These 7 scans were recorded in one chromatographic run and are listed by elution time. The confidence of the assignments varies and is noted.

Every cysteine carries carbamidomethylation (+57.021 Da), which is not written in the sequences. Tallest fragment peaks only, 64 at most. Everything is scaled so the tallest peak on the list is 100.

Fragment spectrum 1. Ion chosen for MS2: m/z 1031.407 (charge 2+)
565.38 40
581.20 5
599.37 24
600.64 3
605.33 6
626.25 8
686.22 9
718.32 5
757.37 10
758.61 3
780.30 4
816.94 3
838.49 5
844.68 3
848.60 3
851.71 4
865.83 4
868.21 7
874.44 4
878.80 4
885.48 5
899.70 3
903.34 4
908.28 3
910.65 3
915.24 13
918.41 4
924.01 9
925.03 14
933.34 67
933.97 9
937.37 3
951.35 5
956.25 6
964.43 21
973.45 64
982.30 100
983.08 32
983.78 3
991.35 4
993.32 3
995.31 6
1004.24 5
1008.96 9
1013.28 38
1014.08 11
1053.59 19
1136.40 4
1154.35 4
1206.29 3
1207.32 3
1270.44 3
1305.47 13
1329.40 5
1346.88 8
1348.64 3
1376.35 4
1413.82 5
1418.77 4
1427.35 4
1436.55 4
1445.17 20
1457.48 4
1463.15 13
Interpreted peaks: 599.37: y5, 686.22: y6, 757.37: y7, 885.48: y8, 1053.59: y10, 1436.55: y13, 924.01: y16^2, 626.25: b5, 908.28: b7, 1305.47: b11, 1376.35: b12, 991.35: b8-18, 1207.32: b11-98, 982.30: parent-98^2
What it could be:
- KSS[Phospho]QDS[Phospho]DTPAQASPPEEK (tentative, 50%)
- KS[Phospho]SQDS[Phospho]DTPAQASPPEEK (doubtful, 30%)
- KSS[Phospho]QDSDT[Phospho]PAQASPPEEK (doubtful, 10%)
- KS[Phospho]SQDSDT[Phospho]PAQASPPEEK (doubtful, 5%)
The doubt is over which residue is modified.
Neutral mass: 2060.799 Da

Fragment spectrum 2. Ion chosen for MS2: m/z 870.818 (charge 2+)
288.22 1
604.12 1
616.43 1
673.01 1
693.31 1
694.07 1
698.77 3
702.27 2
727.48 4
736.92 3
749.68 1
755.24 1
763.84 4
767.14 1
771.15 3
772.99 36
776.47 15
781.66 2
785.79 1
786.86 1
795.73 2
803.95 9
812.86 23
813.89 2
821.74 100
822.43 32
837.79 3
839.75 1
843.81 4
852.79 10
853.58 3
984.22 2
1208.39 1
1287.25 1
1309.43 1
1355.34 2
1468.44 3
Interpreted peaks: 288.22: y2, 702.27: y5, 698.77: y11^2, 727.48: b13^2, 771.15: y6-98, 736.92: y13-98^2, 1355.34: b13-98, 1468.44: b14-98, 821.74: parent-98^2
What it could be:
- GLSSSTSHDS[Phospho]SCS[Phospho]LR (tentative, 55%)
- GLSSSTSHDS[Phospho]S[Phospho]CSLR (doubtful, 25%)
- GLSSSTS[Phospho]HDSSCS[Phospho]LR (doubtful, 5%)
- GLSSSTSHDSS[Phospho]CS[Phospho]LR (doubtful, 5%)
The doubt is over which residue is modified.
Neutral mass: 1739.621 Da

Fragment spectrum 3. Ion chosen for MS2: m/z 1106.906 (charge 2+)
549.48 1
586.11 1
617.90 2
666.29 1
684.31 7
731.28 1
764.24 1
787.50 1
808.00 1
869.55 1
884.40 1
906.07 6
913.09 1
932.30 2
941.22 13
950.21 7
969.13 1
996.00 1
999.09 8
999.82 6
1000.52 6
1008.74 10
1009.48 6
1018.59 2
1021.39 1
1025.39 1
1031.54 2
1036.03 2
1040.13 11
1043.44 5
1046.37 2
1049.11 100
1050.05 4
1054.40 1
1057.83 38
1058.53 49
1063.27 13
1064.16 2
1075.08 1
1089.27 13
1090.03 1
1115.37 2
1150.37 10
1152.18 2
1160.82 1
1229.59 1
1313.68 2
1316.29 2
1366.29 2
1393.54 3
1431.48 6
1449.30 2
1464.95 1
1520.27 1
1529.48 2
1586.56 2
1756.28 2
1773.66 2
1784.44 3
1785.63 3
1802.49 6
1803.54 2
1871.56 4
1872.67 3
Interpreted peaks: 684.31: y6, 1150.37: y10, 1393.54: y12, 906.07: y17^2, 999.09: y18^2, 1063.27: b10, 1529.48: b14, 1802.49: b17, 950.21: y18-98^2, 1046.37: b10-17, 1229.59: b12-98, 1431.48: b14-98, 1871.56: b18-98, 1057.83: parent-98^2, 1064.16: b10+i, 1803.54: b17+i, 1872.67: b18-98+i
What it could be:
- TDWSSGDASRPS[Phospho]SDSADS[Phospho]PK (leaning, 65%)
- TDWSSGDASRPSS[Phospho]DSADS[Phospho]PK (doubtful, 15%)
- TDWSSGDASRPS[Phospho]SDS[Phospho]ADSPK (doubtful, 5%)
The doubt is over which residue is modified.
Neutral mass: 2211.797 Da

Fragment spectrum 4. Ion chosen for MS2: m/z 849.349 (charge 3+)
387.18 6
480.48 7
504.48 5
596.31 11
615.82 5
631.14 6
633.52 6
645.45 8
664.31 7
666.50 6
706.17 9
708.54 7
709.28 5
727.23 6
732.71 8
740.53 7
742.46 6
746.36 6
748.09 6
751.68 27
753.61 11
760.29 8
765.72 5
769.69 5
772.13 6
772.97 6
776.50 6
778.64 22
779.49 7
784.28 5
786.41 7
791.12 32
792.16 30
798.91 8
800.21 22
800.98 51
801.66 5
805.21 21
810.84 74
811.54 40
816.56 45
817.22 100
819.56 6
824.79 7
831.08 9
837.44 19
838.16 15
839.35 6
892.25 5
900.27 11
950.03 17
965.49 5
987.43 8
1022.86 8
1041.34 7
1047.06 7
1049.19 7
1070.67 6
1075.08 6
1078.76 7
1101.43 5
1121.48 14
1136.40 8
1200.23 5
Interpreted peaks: 1101.43: y9, 727.23: y12^2, 791.12: y13^2, 837.44: b8, 965.49: b9, 1136.40: b20^2, 387.18: y3-18, 900.27: y16-98^2, 801.66: b15-98^2, 816.56: parent-98^3
What it could be:
- FSSQQASTKQS[Phospho]NAS[Phospho]SDVEVEEK (tentative, 40%)
- FSSQQASTKQS[Phospho]NASS[Phospho]DVEVEEK (doubtful, 35%)
- FSSQQASTKQSNAS[Phospho]S[Phospho]DVEVEEK (doubtful, 15%)
The doubt is over which residue is modified.
Neutral mass: 2545.025 Da

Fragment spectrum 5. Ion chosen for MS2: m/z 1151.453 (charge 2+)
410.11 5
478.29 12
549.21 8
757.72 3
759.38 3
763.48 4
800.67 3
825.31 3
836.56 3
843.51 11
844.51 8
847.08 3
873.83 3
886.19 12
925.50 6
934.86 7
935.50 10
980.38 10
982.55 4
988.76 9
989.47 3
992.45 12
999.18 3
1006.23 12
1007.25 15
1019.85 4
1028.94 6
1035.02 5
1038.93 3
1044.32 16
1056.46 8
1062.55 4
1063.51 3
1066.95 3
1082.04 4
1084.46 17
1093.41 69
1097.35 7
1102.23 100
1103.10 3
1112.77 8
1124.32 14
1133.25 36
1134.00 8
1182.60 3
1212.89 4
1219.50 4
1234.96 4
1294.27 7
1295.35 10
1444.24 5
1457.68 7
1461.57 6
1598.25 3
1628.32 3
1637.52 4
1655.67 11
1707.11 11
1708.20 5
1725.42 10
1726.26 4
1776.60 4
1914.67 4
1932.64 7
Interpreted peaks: 1655.67: y16, 1028.94: y19^2, 1776.60: b18, 925.50: y8-17, 1084.46: y9-18, 1066.95: y21-98^2, 549.21: b6-98, 1182.60: b13-18, 1932.64: b20-98, 980.38: y18^2 or y19-98^2
What it could be:
- ASSPHS[Phospho]PPGAGSSCTAMISS[Phospho]PR (tentative, 50%)
- ASSPHS[Phospho]PPGAGSSCTAMIS[Phospho]SPR (doubtful, 10%)
- ASS[Phospho]PHSPPGAGSSCTAMISS[Phospho]PR (doubtful, 5%)
The doubt is over which residue is modified.
Neutral mass: 2300.891 Da

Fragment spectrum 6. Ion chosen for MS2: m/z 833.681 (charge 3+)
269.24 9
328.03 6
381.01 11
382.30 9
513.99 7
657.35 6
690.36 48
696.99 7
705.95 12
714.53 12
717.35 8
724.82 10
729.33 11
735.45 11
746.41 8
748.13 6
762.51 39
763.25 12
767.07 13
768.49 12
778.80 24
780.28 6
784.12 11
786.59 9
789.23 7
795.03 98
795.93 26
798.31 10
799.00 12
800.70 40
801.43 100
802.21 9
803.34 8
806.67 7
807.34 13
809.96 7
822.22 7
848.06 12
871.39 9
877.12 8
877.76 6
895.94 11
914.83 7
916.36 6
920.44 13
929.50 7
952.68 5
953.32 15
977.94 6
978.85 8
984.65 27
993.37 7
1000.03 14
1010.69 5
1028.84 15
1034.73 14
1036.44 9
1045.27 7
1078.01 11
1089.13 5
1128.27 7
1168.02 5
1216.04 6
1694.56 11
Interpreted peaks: 381.01: y3, 690.36: y6, 877.12: y15^2, 920.44: y16^2, 977.94: y17^2, 871.39: y16-98^2, 1028.84: y19-98^2, 328.03: b3-18, 705.95: b13-98^2, 763.25: b14-98^2, 806.67: b15-98^2, 1128.27: b21-98^2, 1168.02: b21-18^2, 729.33: b7-18 or y20-98^3, 801.43: parent-98^3
What it could be:
- ESEAQDSVS[Phospho]RGS[Phospho]DDSVPVISFK (tentative, 40%)
- ESEAQDSVSRGS[Phospho]DDS[Phospho]VPVISFK (doubtful, 30%)
- ESEAQDSVS[Phospho]RGSDDS[Phospho]VPVISFK (doubtful, 10%)
- ESEAQDS[Phospho]VSRGS[Phospho]DDSVPVISFK (doubtful, 5%)
The doubt is over which residue is modified.
Neutral mass: 2498.021 Da

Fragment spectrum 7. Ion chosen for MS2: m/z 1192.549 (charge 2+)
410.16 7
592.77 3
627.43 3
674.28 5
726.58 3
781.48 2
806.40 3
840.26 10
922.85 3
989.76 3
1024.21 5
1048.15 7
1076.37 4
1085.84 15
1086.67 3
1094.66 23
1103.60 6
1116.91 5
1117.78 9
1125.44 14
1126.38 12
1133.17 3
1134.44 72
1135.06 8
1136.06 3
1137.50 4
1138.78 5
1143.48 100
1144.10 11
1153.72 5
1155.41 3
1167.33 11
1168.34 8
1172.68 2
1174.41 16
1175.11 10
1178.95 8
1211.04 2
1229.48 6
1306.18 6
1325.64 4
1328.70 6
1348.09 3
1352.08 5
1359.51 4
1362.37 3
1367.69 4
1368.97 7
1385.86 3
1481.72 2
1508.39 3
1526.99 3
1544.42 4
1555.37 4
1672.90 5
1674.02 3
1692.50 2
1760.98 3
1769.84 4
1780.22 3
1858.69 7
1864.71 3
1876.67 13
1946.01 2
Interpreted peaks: 840.26: y7, 1155.41: y10, 1692.50: y15, 1876.67: y17, 1085.84: y19^2, 1229.48: b11, 1024.21: y9-18, 410.16: b4-98, 674.28: b6-18, 806.40: b8-98, 1325.64: b12-17, 1769.84: b16-18, 1760.98: b17-98, 1143.48: parent-98^2
What it could be:
- GRLT[Phospho]PSPDIIVLSDNEASS[Phospho]PR (tentative, 60%)
- GRLTPS[Phospho]PDIIVLSDNEASS[Phospho]PR (doubtful, 30%)
The doubt is over which residue is modified.
Neutral mass: 2383.083 Da

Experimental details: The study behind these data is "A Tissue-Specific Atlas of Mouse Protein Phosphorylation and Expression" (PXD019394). The material is from Mus musculus. Recorded for this sample: run type: fraction series; material: testis; extract: phosphopeptides, SCX-IMAC enrichment; fraction: 5. Digestion was done with trypsin. MS instrument: LTQ Orbitrap | fragmentation: CID. Fragments were measured at unit resolution, so match them within 0.5 m/z.